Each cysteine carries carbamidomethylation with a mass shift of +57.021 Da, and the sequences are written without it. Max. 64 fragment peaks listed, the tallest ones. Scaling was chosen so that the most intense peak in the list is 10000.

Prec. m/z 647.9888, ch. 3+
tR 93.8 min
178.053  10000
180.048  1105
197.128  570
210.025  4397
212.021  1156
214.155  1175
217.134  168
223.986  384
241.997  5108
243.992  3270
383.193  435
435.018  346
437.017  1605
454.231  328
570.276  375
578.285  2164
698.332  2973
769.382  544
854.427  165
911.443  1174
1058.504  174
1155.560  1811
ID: QLTGAASSAPFGGVGASGNHR
Confidence: 0.90
PTMs: none
Precursor neutral mass: 1940.945 Da
Fragment matches:
  214.155 a2
  383.193 b4-NH3
  454.231 b5-NH3
  570.276 y5
  578.285 y12^2+
  698.332 y7
  769.382 b9-H2O
  854.427 y9
  911.443 y10
  1058.504 y11
  1155.560 y12

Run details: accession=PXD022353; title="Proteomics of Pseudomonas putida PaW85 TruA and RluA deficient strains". Biological source: Pseudomonas putida KT2440. Recorded for this sample: strain: PaW85 (KT2440 isogenic); material: whole cells; genotype: truA deletion; medium: M9 glucose + casamino acids; time: mid-log phase. Proteins were subjected to digestion with trypsin. The instrument was LTQ Orbitrap XL.